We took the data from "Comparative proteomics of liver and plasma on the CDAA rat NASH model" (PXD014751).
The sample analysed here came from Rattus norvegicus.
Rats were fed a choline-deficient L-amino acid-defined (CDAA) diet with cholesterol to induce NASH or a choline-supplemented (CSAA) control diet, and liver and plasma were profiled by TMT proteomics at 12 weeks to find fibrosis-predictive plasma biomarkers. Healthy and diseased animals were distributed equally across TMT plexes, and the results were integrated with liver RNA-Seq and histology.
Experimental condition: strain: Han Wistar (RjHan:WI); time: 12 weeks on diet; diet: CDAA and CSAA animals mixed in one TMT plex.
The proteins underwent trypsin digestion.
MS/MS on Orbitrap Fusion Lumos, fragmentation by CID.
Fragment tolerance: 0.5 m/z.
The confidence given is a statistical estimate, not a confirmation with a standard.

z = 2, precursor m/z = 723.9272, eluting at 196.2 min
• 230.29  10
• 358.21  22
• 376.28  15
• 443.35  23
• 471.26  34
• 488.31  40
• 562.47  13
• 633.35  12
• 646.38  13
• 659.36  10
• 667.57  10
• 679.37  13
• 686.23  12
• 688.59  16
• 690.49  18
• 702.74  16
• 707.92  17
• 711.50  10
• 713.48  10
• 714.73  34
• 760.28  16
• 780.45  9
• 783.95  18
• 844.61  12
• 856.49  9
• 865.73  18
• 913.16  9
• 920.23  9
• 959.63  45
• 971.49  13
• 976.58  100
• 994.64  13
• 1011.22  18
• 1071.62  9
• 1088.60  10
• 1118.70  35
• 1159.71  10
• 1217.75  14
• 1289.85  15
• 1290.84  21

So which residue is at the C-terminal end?
It is arginine (R).

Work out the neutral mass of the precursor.
M = (m/z − 1.00728) × 2 = 1445.840 Da.

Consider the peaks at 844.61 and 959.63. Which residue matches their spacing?
The match is aspartate (D): gap 115.02, residue mass 115.03.

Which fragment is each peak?
- y4, 488.31
- y9, 971.49
- y10 +F, 1118.70
- b4, 646.38
- b6 +VV, 844.61
- b7 +D, 959.63
- b8 +E, 1088.60
- b9 +A, 1159.71
- y4-NH3, 471.26
- precursor-H2O^2, 714.73

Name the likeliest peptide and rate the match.
[+229.1629]-VFGIVVDEAIR
Conf.: 99%

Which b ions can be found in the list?
b4, b6, b7, b8 and b9.